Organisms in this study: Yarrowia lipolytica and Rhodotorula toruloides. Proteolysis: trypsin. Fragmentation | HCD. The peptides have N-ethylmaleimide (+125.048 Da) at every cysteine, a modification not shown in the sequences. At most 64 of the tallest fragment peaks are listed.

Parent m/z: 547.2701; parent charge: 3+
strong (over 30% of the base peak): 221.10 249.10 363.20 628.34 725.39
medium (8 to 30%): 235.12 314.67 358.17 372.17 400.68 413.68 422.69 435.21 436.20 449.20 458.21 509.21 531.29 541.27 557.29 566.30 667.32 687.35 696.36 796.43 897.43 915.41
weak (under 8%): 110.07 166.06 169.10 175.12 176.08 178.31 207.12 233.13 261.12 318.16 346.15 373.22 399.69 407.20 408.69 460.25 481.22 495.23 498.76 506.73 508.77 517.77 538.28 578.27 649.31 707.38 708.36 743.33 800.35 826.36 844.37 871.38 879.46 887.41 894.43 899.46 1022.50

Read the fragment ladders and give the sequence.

The uncharged mass of the precursor at m/z 547.2701 (3+) is 1638.788 Da.

y ladder as read from the C-terminus, with water plus a proton (19.018) as the base:
y1 175.12: +156.10 = R
y3 373.22: +198.10 = a gap that could be P + T
y4 460.25: +87.03 = S
y5 531.29: +71.04 = A
y6 628.34: +97.05 = P
y7 725.39: +97.05 = P
y8 796.43: +71.04 = A
The gap from the last y ion to the whole peptide (MH+) is 843.37, which corresponds to an open gap

b series, N-terminal end first, starting from the mass of a proton (1.007):
b2 249.10: +248.09 = a gap that could be M(+15.99) + T
b3 346.15: +97.05 = P
b4 509.21: +163.06 = Y
b6 743.33: +234.12 = a gap that could be A + Y, or F + S, or H + P
b7 844.37: +101.04 = T
b8 915.41: +71.04 = A

Putting the steps together: [gap 248.09]PY[gap 234.12]TAPPAS[gap 198.10]R. This is not a full sequence.

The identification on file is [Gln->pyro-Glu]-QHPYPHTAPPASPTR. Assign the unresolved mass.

248.09: [Gln->pyro-Glu]-QH, 248.091 by calculation
234.12: PH, 234.112 by calculation
198.10: PT, 198.100 by calculation
The peptide's calculated mass is 1638.790 Da.

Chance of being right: 99%
Ion assignments:
* 110.07 = immonium H
* 169.10 = int. AP
* 175.12 = y1
* 207.12 = int. HP-CO
* 221.10 = a2
* 233.13 = int. PY-CO
* 235.12 = int. HP
* 249.10 = b2
* 261.12 = int. PY
* 314.67 = y6^2+
* 318.16 = a3
* 346.15 = b3
* 363.20 = y7^2+
* 372.17 = b6^2+
* 373.22 = y3
* 407.20 = int. PHTA
* 413.68 = b7-H2O^2+
* 422.69 = b7^2+
* 449.20 = b8-H2O^2+
* 458.21 = b8^2+
* 460.25 = y4
* 481.22 = a4
* 495.23 = int. HPYP
* 506.73 = b9^2+
* 508.77 = y10-H2O^2+
* 509.21 = b4
* 517.77 = y10^2+
* 531.29 = y5
* 541.27 = precursor-H2O^3+
* 557.29 = y11-H2O^2+
* 566.30 = y11^2+
* 628.34 = y6
* 667.32 = int. PYPHTA
* 687.35 = y13-H2O^2+
* 696.36 = y13^2+
* 707.38 = y7-H2O
* 708.36 = y7-NH3
* 725.39 = y7
* 743.33 = b6
* 796.43 = y8
* 826.36 = b7-H2O
* 844.37 = b7
* 879.46 = y9-H2O
* 887.41 = a8
* 915.41 = b8